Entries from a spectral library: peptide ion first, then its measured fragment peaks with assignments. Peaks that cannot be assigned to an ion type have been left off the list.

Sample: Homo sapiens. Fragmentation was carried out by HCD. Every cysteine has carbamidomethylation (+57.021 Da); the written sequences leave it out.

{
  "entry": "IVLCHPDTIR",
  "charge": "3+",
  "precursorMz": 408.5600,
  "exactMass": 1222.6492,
  "ms2": [[110.072, 326, "imm. H"], [112.088, 16, "imm. R-17"], [175.120, 122, "y1"], [185.166, 569, "a2"], [187.145, 48, "internal TI-28"], [213.160, 166, "b2"], [215.140, 34, "internal TI"], [301.169, 59, "y5^2"], [369.700, 394, "y6^2"], [389.254, 128, "y3"], [504.283, 49, "y4"], [601.334, 1000, "y5"], [738.395, 210, "y6"]]
}
ID confidence: 0.99

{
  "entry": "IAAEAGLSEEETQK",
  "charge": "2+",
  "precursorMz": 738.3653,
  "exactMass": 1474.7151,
  "ms2": [[129.102, 18, "y1-18"], [143.082, 32, "internal AA"], [147.113, 88, "y1"], [157.134, 152, "a2"], [173.092, 18, "internal AE-28"], [185.129, 423, "b2"], [201.087, 158, "internal AE"], [256.166, 268, "b3"], [272.124, 191, "internal AAE"], [275.172, 52, "y2"], [343.161, 268, "internal AAEA"], [357.214, 119, "a4"], [367.197, 68, "b4-18"], [376.219, 139, "y3"], [385.208, 331, "b4"], [428.250, 119, "a5"], [456.246, 240, "b5"], [485.273, 39, "a6"], [505.264, 93, "y4"], [513.268, 252, "b6"], [546.262, 64, "y10^2"], [598.356, 82, "a7"], [608.342, 34, "b7-18"], [610.787, 33, "y11^2"], [626.350, 215, "b7"], [634.304, 145, "y5"], [637.296, 74, "y12-18^2"], [646.305, 250, "y12^2"], [672.816, 18, "y13-18^2"], [681.827, 79, "y13^2"], [682.327, 82, "y13^2+i"], [695.373, 14, "b8-18"], [713.382, 50, "b8"], [729.360, 159, "parent-18^2"], [729.863, 186, "parent-18^2+i"], [763.348, 235, "y6"], [832.373, 33, "y7-18"], [850.380, 802, "y7"], [963.464, 241, "y8"], [971.465, 32, "b10"], [1002.481, 30, "y9-18"], [1020.484, 1000, "y9"], [1073.516, 18, "y10-18"], [1074.496, 31, "y10-17"], [1091.522, 658, "y10"], [1100.508, 57, "b11"], [1201.557, 19, "b12"], [1202.563, 44, "y11-18"], [1220.567, 245, "y11"], [1291.606, 294, "y12"], [1362.639, 68, "y13"]]
}
ID confidence: 0.99

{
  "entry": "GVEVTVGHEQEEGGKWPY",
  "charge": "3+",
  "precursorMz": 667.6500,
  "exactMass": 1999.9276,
  "ms2": [[110.071, 51, "imm. H"], [129.102, 986, "a2"], [136.076, 47, "imm. Y"], [157.097, 490, "b2"], [159.092, 153, "imm. W"], [173.128, 53, "internal VT-28"], [183.112, 94, "internal VT-18"], [186.123, 76, "internal GK"], [201.123, 194, "internal VT"], [229.118, 65, "internal VE"], [279.134, 1000, "y2"], [286.139, 322, "b3"], [385.211, 57, "b4"], [429.222, 124, "internal GGKW"], [465.211, 244, "y3"], [707.350, 73, "y6"], [708.809, 84, "y12^2"], [709.309, 90, "y12^2+i"], [758.346, 84, "y13^2"], [808.869, 142, "y14^2"], [836.394, 57, "y7"], [858.410, 89, "y15^2"], [922.924, 80, "y16^2"]]
}
ID confidence: 0.99

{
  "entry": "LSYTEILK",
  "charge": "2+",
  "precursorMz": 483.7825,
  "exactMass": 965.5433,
  "ms2": [[129.103, 63, "y1-18"], [130.087, 40, "y1-17"], [136.076, 343, "imm. Y"], [147.114, 121, "y1"], [173.129, 420, "a2"], [201.124, 229, "b2"], [213.089, 15, "internal TE-18"], [215.140, 14, "internal EI-28"], [223.109, 82, "internal SY-28"], [231.099, 112, "internal TE"], [237.125, 23, "internal YT-28"], [242.188, 16, "y2-18"], [243.135, 15, "internal EI"], [247.108, 54, "internal YT-18"], [251.104, 23, "internal SY"], [260.198, 189, "y2"], [265.119, 52, "internal YT"], [334.141, 66, "internal SYT-18"], [344.183, 128, "internal TEI"], [346.178, 17, "b3-18"], [352.152, 37, "internal SYT"], [373.283, 130, "y3"], [376.153, 118, "internal YTE-18"], [383.723, 45, "y6^2"], [394.162, 163, "internal YTE"], [447.228, 11, "b4-18"], [457.268, 22, "internal TEIL"], [481.195, 180, "internal SYTE"], [502.327, 115, "y4"], [507.246, 133, "internal YTEI"], [566.285, 41, "a5"], [576.266, 87, "b5-18"], [594.279, 99, "b5"], [603.374, 331, "y5"], [689.350, 23, "b6-18"], [707.366, 16, "b6"], [748.422, 35, "y6-18"], [766.438, 766, "y6"], [835.468, 77, "y7-18"], [853.470, 1000, "y7"]]
}
ID confidence: 0.99

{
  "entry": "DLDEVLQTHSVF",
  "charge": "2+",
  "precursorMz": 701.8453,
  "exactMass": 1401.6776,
  "ms2": [[101.071, 28, "imm. Q"], [102.055, 44, "imm. E"], [110.072, 44, "imm. H"], [120.081, 248, "imm. F"], [166.086, 211, "y1"], [187.107, 27, "internal SV"], [201.123, 1000, "a2"], [225.099, 30, "internal HS"], [229.118, 379, "b2"], [239.114, 106, "internal TH"], [245.077, 403, "internal DE"], [344.145, 383, "b3"], [445.191, 49, "a4"], [473.187, 229, "b4"], [489.244, 140, "y4"], [572.261, 113, "b5"], [590.293, 96, "y5"], [718.343, 40, "y6"], [813.422, 38, "y7-18"], [831.433, 191, "y7"], [930.502, 51, "y8"], [1138.540, 41, "b10"], [1174.563, 124, "y10"]]
}
ID confidence: 0.99

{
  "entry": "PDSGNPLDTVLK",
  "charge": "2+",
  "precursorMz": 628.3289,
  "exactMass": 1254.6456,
  "ms2": [[129.102, 392, "y1-18"], [130.086, 178, "y1-17"], [147.113, 434, "y1"], [183.113, 132, "internal TV-18"], [185.092, 379, "a2"], [201.123, 238, "internal TV"], [213.087, 639, "b2"], [260.196, 287, "y2"], [282.108, 41, "b3-18"], [300.118, 184, "b3"], [326.171, 156, "internal PLD"], [339.128, 76, "b4-18"], [357.138, 94, "b4"], [427.216, 65, "internal PLDT"], [453.174, 67, "b5-18"], [454.156, 246, "b5-17"], [460.313, 260, "y4"], [471.182, 262, "b5"], [526.284, 116, "internal PLDTV"], [575.341, 132, "y5"], [619.330, 147, "parent-18^2"], [688.414, 40, "y6"], [785.476, 1000, "y7"], [796.348, 90, "b8"], [899.513, 92, "y8"], [956.548, 171, "y9"], [978.454, 76, "b10-18"], [1043.576, 510, "y10"], [1158.602, 426, "y11"]]
}
ID confidence: 0.99